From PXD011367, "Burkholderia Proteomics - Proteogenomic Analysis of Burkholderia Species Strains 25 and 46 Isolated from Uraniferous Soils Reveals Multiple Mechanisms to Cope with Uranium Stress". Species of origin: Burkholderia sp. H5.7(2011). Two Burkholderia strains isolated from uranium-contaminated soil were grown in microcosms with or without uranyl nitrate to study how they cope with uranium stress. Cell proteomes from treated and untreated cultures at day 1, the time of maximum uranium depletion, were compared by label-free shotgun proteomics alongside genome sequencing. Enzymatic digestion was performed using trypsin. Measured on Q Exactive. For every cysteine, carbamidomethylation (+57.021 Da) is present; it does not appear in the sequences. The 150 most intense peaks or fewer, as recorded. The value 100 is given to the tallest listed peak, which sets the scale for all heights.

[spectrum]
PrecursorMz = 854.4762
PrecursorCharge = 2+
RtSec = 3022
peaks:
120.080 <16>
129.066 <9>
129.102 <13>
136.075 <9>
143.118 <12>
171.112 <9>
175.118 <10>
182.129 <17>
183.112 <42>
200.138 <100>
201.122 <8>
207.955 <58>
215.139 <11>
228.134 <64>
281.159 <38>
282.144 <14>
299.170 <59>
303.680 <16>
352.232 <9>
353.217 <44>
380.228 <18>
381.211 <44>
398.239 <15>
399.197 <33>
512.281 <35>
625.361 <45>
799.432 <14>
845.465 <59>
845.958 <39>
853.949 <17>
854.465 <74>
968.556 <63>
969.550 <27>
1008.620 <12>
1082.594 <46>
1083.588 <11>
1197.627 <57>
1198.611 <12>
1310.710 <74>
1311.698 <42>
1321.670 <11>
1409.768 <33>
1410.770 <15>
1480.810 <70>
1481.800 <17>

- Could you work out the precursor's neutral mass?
  In daltons, 1706.938, from (m/z − 1.00728) × 2.

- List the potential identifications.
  {"QVAVLDNPFVLLHDK": 0.99}

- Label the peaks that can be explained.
  120.080 = F immonium | 129.102 = y1-H2O+ | 143.118 = internal-VA-CO | 171.112 = internal-VA | 200.138 = a2+ | 228.134 = b2+ | 281.159 = b3-H2O+ | 282.144 = b3-NH3+ | 299.170 = b3+ | 380.228 = b4-H2O+ | 381.211 = b4-NH3+ | 398.239 = b4+ | 399.197 = y3+ | 512.281 = y4+ | 625.361 = y5+ | 845.465 = precursor-H2O++ | 968.556 = y8+ | 1082.594 = y9+ | 1197.627 = y10+ | 1310.710 = y11+ | 1409.768 = y12+ | 1410.770 = y12+ 13C | 1480.810 = y13+

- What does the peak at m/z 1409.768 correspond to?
  The annotation at m/z 1409.768 is y12+, which stands for the last 12 residues (VLDNPFVLLHDK), charge 1+.

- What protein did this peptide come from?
  Chaperonin GroEL (groEL, Q9ZFE0, Burkholderia cepacia), residues 211 to 225; it is shared, with other genes numbering 3.

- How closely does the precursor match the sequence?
  Since the calculated m/z is 854.4751, the error works out to +1.3 ppm.

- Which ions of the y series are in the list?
  y3, y4, y5, y8, y9, y10, y11, y12 and y13.